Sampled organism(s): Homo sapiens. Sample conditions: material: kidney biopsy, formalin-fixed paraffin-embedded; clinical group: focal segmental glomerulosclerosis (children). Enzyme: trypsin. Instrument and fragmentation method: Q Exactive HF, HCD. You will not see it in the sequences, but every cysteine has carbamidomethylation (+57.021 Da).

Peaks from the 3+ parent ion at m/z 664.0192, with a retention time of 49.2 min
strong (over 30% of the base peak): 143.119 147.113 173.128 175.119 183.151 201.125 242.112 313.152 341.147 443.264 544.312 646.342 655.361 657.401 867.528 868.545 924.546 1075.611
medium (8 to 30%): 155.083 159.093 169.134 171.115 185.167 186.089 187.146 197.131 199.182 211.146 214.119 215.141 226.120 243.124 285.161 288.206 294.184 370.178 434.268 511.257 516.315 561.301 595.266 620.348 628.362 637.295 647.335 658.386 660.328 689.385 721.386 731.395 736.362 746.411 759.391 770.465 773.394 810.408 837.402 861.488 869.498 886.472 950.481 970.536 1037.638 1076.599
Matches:
#1 (+27.99)-VNAGDQPGADLGPLITPQAK: 85%
Modifications: formylation on the N-terminus
Molecular formula: C86H140N24O30
Precursor error: +9.6 ppm
Matched intensity: 41%
Bond coverage: 12 of 19
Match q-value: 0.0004
Source protein: Methylmalonate-semialdehyde/malonate-semialdehyde dehydrogenase [acylating], mitochondrial (ALDH6A1, Q02252)
Taxon: Homo sapiens
Measured neutral mass: 1989.036 Da
Stretches of unproven order: V1-N2, D5-Q6, P7-D10, P17-A19
Assigned peaks:
147.11: y1
443.26: y4
544.31: y5
657.40: y6
770.47: y7
867.53: y8
434.27: y8++
924.55: y9
1037.64: y10
689.39: y14++
242.11: b2
313.15: b3
370.18: b4
201.13: y2-NH3
214.12: a2
285.16: a3
226.12: PGA internal
341.15: DQP internal